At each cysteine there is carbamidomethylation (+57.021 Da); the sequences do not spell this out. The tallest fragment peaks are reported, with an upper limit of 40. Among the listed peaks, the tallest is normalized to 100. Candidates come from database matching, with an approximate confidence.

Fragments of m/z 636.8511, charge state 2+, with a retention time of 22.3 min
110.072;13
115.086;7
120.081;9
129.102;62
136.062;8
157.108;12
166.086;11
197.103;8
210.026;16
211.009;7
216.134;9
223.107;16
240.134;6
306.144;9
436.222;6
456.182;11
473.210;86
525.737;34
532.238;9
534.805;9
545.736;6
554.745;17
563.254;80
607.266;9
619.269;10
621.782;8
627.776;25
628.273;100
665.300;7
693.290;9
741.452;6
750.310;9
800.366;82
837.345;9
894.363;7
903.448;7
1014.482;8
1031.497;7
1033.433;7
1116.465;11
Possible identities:
#1 KIQKDKPETW	90%
Precursor mass error: +0.2 ppm
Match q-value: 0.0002
Source protein: Methylsterol monooxygenase 1 (MSMO1, Q15800)
What each peak is:
110.072;13 <?>
115.086;7 <?>
120.081;9 <?>
129.102;62 <?>
136.062;8 <?>
157.108;12 <?>
166.086;11 <?>
197.103;8 <?>
210.026;16 <?>
211.009;7 <?>
216.134;9 <?>
223.107;16 <?>
240.134;6 <?>
306.144;9 <y2>
436.222;6 <?>
456.182;11 <?>
473.210;86 <?>
525.737;34 <?>
532.238;9 <y4>
534.805;9 <b9++>
545.736;6 <?>
554.745;17 <?>
563.254;80 <?>
607.266;9 <?>
619.269;10 <?>
621.782;8 <?>
627.776;25 <?>
628.273;100 <?>
665.300;7 <?>
693.290;9 <?>
741.452;6 <b6>
750.310;9 <?>
800.366;82 <?>
837.345;9 <?>
894.363;7 <?>
903.448;7 <y7>
1014.482;8 <y8-NH3>
1031.497;7 <y8>
1033.433;7 <?>
1116.465;11 <?>
Likely co-fragmented peptide: RGGSDGYGSGRGF/2 at m/z 636.79, with 166.09 -> y1 | 223.11 -> y2 | 473.21 -> b5 | 693.29 -> b7 | 750.31 -> b8 | 800.37 -> y8 | 837.35 -> b9 | 894.36 -> b10 | 1116.47 -> y12

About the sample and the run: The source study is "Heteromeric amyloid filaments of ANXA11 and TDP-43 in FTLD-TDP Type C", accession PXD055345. Sample origin: Homo sapiens. Sample conditions: material: prefrontal cortex, sarkosyl-insoluble filament extract; clinical group: FTLD-TDP type C; extract: sarkosyl-insoluble, chymotrypsin digest; fraction: 2. Proteins were digested with chymotrypsin. Mass spectrometer Q Exactive Plus, fragmentation HCD.